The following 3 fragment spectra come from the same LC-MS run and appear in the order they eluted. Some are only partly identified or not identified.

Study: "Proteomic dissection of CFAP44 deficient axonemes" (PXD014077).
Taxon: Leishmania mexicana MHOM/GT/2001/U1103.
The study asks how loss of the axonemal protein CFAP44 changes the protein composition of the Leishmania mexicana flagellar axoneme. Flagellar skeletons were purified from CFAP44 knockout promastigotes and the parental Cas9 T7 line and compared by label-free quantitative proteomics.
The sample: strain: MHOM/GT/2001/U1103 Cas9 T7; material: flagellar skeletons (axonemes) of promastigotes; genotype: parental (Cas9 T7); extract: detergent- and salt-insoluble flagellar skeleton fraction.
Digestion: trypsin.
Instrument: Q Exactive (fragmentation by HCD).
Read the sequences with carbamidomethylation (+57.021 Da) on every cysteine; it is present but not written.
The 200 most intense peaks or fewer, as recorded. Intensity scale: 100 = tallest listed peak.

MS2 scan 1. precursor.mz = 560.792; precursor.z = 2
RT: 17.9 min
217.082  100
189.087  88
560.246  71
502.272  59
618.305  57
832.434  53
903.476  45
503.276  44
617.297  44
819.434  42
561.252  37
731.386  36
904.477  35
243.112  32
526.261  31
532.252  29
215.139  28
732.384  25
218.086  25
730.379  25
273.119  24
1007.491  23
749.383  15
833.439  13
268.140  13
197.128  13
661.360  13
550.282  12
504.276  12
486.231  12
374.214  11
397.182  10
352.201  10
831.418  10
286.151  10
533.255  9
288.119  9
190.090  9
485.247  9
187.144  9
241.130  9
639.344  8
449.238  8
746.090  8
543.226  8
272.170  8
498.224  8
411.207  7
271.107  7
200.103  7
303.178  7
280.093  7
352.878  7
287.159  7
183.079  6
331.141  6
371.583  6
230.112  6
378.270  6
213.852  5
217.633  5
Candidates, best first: unknown
Seems to contain ions of: SEATLDQAQR (2+), giving 217.08 (b2) | 288.12 (b3) | 303.18 (y2) | 374.21 (y3) | 502.27 (y4) | 617.30 (y5) | 730.38 (y6)

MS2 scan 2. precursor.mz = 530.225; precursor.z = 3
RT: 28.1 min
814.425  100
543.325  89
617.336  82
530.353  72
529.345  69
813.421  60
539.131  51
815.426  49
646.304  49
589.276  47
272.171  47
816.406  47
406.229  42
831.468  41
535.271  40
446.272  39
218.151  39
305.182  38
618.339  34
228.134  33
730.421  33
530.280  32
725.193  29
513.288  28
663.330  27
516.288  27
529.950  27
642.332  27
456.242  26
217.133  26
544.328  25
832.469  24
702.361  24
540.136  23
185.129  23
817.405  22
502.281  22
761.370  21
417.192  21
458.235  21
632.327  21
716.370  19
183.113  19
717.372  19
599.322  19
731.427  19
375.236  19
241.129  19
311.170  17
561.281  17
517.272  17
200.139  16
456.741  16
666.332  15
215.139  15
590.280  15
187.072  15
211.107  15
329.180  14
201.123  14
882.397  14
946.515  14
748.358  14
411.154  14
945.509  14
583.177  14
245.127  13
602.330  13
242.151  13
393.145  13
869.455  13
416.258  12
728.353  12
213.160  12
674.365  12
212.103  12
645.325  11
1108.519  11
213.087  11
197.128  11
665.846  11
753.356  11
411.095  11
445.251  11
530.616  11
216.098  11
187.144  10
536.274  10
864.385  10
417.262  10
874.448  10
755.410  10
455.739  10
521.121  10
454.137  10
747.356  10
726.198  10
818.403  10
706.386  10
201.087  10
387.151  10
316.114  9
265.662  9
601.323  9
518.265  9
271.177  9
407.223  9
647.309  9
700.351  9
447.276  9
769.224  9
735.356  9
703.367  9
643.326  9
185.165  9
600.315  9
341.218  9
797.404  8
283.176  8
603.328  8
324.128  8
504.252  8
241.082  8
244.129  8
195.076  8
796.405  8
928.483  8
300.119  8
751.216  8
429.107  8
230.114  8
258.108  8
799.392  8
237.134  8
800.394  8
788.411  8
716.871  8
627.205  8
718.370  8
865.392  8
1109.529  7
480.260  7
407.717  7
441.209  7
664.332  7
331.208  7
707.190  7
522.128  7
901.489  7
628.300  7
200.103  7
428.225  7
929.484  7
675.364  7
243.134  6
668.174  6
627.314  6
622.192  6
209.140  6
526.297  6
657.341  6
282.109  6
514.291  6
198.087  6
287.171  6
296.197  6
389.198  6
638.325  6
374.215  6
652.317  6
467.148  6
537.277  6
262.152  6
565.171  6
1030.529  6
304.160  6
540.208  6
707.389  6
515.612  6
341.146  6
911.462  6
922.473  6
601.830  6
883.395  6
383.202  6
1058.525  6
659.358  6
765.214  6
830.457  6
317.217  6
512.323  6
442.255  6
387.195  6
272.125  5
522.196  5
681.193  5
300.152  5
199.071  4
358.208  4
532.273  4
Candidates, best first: unknown

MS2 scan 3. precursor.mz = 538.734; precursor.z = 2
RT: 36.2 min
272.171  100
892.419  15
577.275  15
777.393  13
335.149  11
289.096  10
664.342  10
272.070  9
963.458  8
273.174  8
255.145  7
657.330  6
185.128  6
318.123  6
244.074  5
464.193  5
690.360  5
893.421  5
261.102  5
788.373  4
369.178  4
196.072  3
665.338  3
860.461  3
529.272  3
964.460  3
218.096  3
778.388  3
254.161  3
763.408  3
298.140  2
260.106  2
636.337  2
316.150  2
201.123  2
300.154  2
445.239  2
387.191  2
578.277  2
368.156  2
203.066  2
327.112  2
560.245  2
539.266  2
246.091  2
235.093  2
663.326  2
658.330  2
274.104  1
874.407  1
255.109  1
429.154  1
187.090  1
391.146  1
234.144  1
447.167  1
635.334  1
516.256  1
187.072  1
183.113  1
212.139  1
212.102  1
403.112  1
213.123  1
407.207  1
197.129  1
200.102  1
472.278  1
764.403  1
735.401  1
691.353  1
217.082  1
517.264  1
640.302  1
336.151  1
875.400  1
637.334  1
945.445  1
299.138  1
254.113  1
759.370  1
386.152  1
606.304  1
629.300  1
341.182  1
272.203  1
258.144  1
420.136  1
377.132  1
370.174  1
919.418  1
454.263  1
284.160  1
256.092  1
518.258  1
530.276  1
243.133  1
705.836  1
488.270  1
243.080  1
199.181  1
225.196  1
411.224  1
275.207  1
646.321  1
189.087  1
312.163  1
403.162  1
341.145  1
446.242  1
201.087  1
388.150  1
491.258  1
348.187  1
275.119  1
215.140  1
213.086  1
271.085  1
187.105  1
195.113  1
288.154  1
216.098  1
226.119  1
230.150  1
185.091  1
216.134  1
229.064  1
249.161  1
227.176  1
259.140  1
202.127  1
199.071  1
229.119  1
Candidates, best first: unassigned
Seems to contain ions of: LADSIIECR (2+), giving 185.13 (b2) | 300.15 (b3) | 335.15 (y2) | 387.19 (b4) | 464.19 (y3) | 577.28 (y4) | 690.36 (y5) | 777.39 (y6) | 892.42 (y7) | 963.46 (y8)